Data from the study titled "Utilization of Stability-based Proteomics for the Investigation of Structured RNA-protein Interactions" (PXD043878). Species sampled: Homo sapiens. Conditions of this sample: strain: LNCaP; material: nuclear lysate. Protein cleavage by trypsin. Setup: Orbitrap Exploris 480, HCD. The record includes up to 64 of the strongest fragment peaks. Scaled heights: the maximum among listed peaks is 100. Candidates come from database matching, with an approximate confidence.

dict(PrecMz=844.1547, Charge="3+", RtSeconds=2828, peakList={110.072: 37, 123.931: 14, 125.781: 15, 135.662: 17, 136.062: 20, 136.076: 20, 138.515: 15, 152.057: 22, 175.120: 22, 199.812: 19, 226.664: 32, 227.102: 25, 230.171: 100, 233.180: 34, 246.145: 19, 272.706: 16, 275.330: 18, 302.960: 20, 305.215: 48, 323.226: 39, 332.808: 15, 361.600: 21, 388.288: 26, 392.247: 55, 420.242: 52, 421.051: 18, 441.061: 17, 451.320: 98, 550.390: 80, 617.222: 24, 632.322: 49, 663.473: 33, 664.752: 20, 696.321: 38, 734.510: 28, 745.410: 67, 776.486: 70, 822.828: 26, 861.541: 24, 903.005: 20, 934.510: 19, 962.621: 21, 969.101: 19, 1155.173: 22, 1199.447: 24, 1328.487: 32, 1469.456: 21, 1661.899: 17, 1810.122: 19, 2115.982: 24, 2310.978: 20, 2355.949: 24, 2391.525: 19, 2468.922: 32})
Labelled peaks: 451.320: y1, 550.390: y2, 663.473: y3, 734.510: y4, 962.621: y6, 861.541: y10^2, 420.242: b1, 696.321: b3, 934.510: b11^2, 632.322: b3-CH4SO, 745.410: b4-CH4SO, 392.247: a1, 822.828: parent-CH4SO^3, 305.215: intact tag
Shortlist:
1. [+304.2071]-DM[+15.9949]ELPTEK[+304.2071]EVALVK[+304.2071] (0.99)
Calculated monoisotopic mass: 2529.4546 Da; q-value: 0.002; Species: Homo sapiens